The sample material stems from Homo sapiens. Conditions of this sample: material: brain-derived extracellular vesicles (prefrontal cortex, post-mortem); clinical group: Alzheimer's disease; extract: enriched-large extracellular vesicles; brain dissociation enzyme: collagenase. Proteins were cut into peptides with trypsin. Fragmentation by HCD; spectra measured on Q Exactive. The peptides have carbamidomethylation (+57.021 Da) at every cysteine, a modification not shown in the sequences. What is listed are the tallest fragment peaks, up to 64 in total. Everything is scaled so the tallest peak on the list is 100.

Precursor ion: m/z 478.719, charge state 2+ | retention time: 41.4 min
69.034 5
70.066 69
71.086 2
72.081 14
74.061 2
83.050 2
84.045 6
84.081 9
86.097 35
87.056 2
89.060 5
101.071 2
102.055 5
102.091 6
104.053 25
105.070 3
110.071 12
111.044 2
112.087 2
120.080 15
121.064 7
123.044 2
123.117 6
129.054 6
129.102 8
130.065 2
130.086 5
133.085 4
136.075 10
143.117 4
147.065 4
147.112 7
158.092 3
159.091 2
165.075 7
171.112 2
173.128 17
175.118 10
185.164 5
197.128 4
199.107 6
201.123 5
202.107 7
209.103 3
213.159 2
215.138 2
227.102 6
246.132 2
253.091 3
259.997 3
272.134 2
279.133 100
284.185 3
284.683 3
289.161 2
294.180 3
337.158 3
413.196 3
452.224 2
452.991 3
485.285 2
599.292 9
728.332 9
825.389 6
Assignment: MPEFYNR
Match confidence: 99%
Mods: none
Elemental formula: C43H61N11O12S
Theoretical neutral mass: 955.4222 Da
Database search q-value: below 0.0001
Source protein: Argininosuccinate synthase (ASS1, P00966)
Precursor neutral mass: 955.423 Da
Order taken from the database: none
Fragment assignments:
| m/z | ion |
|---|---|
| 70.066 | imm P |
| 84.045 | imm E-H2O |
| 87.056 | imm N |
| 102.055 | imm E |
| 104.053 | imm M |
| 112.087 | imm R-NH3 |
| 120.080 | imm F |
| 136.075 | imm Y |
| 158.092 | y1-NH3 |
| 175.118 | y1 |
| 272.134 | y2-NH3 |
| 289.161 | y2 |
| 413.196 | y6^2 |
| 452.224 | y3 |
| 599.292 | y4 |
| 728.332 | y5 |
| 825.389 | y6 |